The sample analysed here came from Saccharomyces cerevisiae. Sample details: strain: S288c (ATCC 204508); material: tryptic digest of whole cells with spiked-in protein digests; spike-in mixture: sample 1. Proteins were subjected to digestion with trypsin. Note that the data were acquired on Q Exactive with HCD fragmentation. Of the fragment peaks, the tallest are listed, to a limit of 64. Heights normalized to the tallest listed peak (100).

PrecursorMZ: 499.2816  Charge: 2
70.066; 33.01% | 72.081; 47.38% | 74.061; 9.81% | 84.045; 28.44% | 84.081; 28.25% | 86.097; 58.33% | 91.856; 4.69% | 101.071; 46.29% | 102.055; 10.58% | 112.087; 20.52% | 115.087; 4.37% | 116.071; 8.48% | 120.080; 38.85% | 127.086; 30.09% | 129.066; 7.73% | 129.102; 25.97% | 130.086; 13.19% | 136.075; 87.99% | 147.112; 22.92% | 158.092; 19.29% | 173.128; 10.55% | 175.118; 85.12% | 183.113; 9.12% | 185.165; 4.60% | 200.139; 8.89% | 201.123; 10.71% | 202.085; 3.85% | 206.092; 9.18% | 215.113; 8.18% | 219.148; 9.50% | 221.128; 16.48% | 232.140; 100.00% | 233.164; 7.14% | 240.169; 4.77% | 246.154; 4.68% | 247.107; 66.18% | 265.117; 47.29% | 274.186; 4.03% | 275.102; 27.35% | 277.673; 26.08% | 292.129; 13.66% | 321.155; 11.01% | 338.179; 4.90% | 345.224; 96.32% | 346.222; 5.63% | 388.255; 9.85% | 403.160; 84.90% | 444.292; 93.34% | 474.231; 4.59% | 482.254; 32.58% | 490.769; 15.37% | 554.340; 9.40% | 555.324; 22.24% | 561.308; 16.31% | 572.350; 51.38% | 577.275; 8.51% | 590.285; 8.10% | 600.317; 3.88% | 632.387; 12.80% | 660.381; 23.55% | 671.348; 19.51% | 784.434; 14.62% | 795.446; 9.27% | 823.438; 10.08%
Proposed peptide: [+57.0215]-RIAYVYR (prob. 80%)
Precursor neutral mass: 996.549 Da
Peak labels: y1 175.12, y2 338.18, y4 600.32, y5 671.35, y6 784.43, b4 561.31, b5 660.38, b6 823.44, y1-NH3 158.09, y2-NH3 321.16, a5 632.39, a6 795.45, precursor-NH3++ 490.77, V immonium 72.08, L/I immonium 86.10, R-NH3 immonium 112.09, Y immonium 136.08